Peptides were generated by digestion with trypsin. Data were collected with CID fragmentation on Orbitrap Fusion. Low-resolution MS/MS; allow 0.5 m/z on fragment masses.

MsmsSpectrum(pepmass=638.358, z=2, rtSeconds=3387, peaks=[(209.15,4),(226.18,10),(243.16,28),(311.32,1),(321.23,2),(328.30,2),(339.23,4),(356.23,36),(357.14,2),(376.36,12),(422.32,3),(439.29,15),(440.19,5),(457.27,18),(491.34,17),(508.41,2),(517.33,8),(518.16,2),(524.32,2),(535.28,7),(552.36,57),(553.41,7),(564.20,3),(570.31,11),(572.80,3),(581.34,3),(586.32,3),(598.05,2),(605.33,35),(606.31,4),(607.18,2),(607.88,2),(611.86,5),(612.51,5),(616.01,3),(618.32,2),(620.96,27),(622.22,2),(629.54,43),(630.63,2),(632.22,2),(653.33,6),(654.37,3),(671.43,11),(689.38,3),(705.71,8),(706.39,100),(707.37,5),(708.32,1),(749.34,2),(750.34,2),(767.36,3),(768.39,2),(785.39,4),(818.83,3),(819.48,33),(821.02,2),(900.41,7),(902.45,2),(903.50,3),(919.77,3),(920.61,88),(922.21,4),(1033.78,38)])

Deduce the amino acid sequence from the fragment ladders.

The neutral mass calculated from the precursor m/z 638.358 and charge 2+ is 1274.701 Da.

y ladder as read from the C-terminus, with water plus a proton (19.018) as the base:
y1 376.36: +357.34 = K(+229.16)
y2 491.34: +114.98 = D
y3 605.33: +113.99 = N
y4 706.39: +101.06 = T
y5 819.48: +113.09 = L/I
y6 920.61: +101.13 = T
y7 1033.78: +113.17 = L/I
The last y ion falls 241.93 short of MH+, which corresponds to tentatively E + L/I, or N + Q, order unknown

The b series goes from the N-terminus, and its starting value is a proton (1.007):
b2 243.16: +242.15 = tentatively E + L/I, or N + Q, order unknown
b3 356.23: +113.07 = L/I
b4 457.27: +101.04 = T
b5 570.31: +113.04 = L/I
b6 671.43: +101.12 = T
b7 785.39: +113.96 = N
b8 900.41: +115.02 = D
Taking water and the last b ion from MH+ leaves 357.29 = K(+229.16)

Partial sequence: [242.15 Da]LTLTNDK(tmt). Leu and Ile weigh the same, so both are written L.

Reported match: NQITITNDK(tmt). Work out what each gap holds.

242.15 = NQ (calculated 242.102)
Whole peptide: calculated 1274.703 Da, measured 1274.701.

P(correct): 0.99
Peak annotations: y1 376.36; y2 491.34; y3 605.33; y4 706.39; y5 819.48; y6 920.61; y7 1033.78; y7(2+) 517.33; y8(2+) 581.34; b2 243.16; b3 356.23; b4 457.27; b5 570.31; b6 671.43; b7 785.39; b8 900.41; y4-17 689.38; y6-17 903.50; b2-17 226.18; b3-17 339.23; b4-18 439.29; b5-18 552.36; b6-18 653.33; b7-18 767.36; a3 328.30; p-18(2+) 629.54; b3 isotope 357.14; y3 isotope 606.31; y4 isotope 707.37